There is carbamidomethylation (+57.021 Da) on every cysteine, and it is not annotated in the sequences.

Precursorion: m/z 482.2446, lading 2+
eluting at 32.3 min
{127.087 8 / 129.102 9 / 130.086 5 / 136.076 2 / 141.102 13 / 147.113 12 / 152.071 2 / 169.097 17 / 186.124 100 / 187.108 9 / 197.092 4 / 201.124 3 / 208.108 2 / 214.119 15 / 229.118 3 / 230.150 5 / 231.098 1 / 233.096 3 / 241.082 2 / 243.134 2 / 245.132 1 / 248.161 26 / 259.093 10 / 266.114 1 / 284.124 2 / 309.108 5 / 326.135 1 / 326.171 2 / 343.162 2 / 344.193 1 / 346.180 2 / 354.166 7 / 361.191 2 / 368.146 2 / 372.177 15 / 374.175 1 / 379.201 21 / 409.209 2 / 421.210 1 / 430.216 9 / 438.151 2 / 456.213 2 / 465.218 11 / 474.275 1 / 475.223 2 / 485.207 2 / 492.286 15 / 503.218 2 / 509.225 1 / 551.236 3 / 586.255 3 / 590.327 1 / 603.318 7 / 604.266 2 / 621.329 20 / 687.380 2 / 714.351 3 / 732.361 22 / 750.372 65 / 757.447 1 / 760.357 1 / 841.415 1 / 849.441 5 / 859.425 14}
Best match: NVEELMTK - confident, 99%
Modifications: none
Elemental formula: C40H70N10O15S
Intensity explained: 75%
Bond coverage: 7 of 7
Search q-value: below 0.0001
Protein's organism: Sulfurospirillum multivorans
Annotated peaks:
{127.087 8 ? / 129.102 9 y1-H2O / 130.086 5 y1-NH3 / 136.076 2 ? / 141.102 13 ? / 147.113 12 y1 / 152.071 2 ? / 169.097 17 ? / 186.124 100 a2 / 187.108 9 ? / 197.092 4 b2-NH3 / 201.124 3 internal-VE-CO / 208.108 2 ? / 214.119 15 b2 / 229.118 3 internal-VE / 230.150 5 y2-H2O / 231.098 1 internal-EE-CO / 233.096 3 internal-MT / 241.082 2 internal-EE-H2O / 243.134 2 internal-EL / 245.132 1 internal-LM / 248.161 26 y2 / 259.093 10 internal-EE / 266.114 1 ? / 284.124 2 ? / 309.108 5 ? / 326.135 1 b3-NH3 / 326.171 2 ? / 343.162 2 b3 / 344.193 1 ? / 346.180 2 internal-LMT / 354.166 7 internal-EEL-H2O / 361.191 2 y3-H2O / 368.146 2 ? / 372.177 15 internal-EEL / 374.175 1 internal-ELM / 379.201 21 y3 / 409.209 2 ? / 421.210 1 ? / 430.216 9 ? / 438.151 2 ? / 456.213 2 ? / 465.218 11 ? / 474.275 1 y4-H2O / 475.223 2 internal-ELMT / 485.207 2 ? / 492.286 15 y4 / 503.218 2 internal-EELM / 509.225 1 ? / 551.236 3 ? / 586.255 3 ? / 590.327 1 ? / 603.318 7 y5-H2O / 604.266 2 ? / 621.329 20 y5 / 687.380 2 ? / 714.351 3 ? / 732.361 22 y6-H2O / 750.372 65 y6 / 757.447 1 ? / 760.357 1 ? / 841.415 1 ? / 849.441 5 y7 / 859.425 14 ?}

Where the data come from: Organisms in this study: Sulfurospirillum multivorans and Sulfurospirillum cavolei NBRC 109482. The proteins underwent trypsin digestion. The measurements used Orbitrap Fusion as the mass spectrometer and HCD for fragmentation.